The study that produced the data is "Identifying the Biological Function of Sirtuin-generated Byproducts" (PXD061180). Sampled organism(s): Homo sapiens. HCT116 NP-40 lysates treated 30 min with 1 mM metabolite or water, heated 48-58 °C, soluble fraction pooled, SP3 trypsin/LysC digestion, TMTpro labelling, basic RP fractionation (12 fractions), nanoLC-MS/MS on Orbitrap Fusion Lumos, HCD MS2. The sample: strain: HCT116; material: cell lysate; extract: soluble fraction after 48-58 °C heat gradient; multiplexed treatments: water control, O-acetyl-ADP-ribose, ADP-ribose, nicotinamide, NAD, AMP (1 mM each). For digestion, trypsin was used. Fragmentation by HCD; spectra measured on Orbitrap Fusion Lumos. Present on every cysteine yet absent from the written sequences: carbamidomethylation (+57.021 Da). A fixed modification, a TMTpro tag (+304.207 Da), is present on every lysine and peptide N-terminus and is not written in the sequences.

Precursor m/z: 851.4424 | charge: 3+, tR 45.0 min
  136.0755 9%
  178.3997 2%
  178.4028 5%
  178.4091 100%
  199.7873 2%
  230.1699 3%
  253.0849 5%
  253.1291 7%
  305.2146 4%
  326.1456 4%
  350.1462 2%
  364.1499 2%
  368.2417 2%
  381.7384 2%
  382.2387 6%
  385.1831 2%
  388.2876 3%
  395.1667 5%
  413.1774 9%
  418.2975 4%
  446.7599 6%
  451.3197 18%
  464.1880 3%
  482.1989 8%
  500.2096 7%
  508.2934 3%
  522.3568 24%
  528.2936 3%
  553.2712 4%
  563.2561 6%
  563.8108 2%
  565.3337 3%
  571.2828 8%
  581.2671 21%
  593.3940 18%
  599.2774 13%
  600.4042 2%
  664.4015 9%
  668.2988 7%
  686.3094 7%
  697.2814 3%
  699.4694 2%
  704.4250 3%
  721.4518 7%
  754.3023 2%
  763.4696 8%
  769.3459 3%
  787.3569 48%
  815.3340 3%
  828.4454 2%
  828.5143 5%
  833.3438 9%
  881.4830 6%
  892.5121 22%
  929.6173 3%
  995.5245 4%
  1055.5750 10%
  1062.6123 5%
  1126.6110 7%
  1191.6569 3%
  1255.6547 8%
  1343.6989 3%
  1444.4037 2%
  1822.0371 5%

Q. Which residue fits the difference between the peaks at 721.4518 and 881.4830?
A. Gap: 160.0312 | Match: cysteine (C) with carbamidomethylation | Residue mass: 160.0306

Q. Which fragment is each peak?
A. {"136.08": "imm. Y", "305.21": "tag ion", "364.15": "int EYA", "418.30": "b1", "451.32": "y1", "522.36": "y2", "565.33": "b2", "593.39": "y3", "600.40": "b3-CH4SO", "664.40": "b3", "699.47": "b4-CH4SO", "704.43": "y4-NH3", "721.45": "y4", "763.47": "b4", "828.51": "b5-CH4SO", "881.48": "y5", "892.51": "b5", "995.52": "y6", "1055.58": "b6", "1062.61": "b7-CH4SO", "1126.61": "b7", "1191.66": "b8-CH4SO", "1255.65": "b8"}

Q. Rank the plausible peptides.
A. LM[Oxidation]VVEYAESTNNCQAAK
Est. probability: 0.90
Other candidates: n/a

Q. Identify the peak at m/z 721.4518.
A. Peak at m/z 721.4518, assigned y4: the last 4 residues (QAAK), charge 1+.

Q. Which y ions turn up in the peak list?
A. y1, y2, y3, y4, y5 and y6.

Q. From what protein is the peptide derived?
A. Pogo transposable element with KRAB domain (POGK, Q9P215), residues 206 to 222.